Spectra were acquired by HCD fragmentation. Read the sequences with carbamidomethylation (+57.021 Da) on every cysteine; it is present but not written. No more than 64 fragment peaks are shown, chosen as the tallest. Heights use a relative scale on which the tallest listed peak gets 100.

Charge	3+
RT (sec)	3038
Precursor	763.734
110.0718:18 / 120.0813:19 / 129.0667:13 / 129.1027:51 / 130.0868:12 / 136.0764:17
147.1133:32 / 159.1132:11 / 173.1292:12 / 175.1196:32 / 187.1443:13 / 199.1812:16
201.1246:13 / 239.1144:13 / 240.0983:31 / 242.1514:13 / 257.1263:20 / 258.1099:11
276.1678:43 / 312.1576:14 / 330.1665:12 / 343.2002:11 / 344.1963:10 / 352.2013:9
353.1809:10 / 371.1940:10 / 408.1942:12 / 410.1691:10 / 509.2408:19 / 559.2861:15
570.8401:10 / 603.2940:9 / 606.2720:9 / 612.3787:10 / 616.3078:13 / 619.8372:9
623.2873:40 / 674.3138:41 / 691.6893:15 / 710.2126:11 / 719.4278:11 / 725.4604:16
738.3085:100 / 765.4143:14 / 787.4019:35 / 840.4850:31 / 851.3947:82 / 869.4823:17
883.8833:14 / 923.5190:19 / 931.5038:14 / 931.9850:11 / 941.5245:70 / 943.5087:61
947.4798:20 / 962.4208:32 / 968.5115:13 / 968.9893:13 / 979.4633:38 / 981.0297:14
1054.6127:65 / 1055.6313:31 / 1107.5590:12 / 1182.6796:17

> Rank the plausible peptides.
KLLQELDTLQQQLDSQNM[+15.9949]K (prob. 99%)

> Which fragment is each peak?
738.3085	y(6)+
851.3947	y(7)+
941.5245	b(8)+
1054.6127	b(9)+
129.1027	y(1)-H2O+
674.3138	y(6)-CH4SO+
623.2873	y(5)+
979.4633	y(8)+
787.4019	y(7)-CH4SO+
147.1133	y(1)+
962.4208	y(8)-NH3+
840.4850	b(7)+
923.5190	b(8)-H2O+
1182.6796	b(10)+
725.4604	b(6)+
559.2861	y(5)-CH4SO+
312.1576	int(LDT-H2O)
330.1665	int(LDT)
408.1942	y(3)+
130.0868	y(1)-NH3+
343.2002	int(TLQ)
344.1963	y(3)-CH4SO+
353.1809	int(LQE-H2O)
612.3787	b(5)+
371.1940	int(LQE)

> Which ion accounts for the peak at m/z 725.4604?
The ion at m/z 725.4604 is b(6)+, corresponding to the first 6 residues (KLLQEL), charge 1+.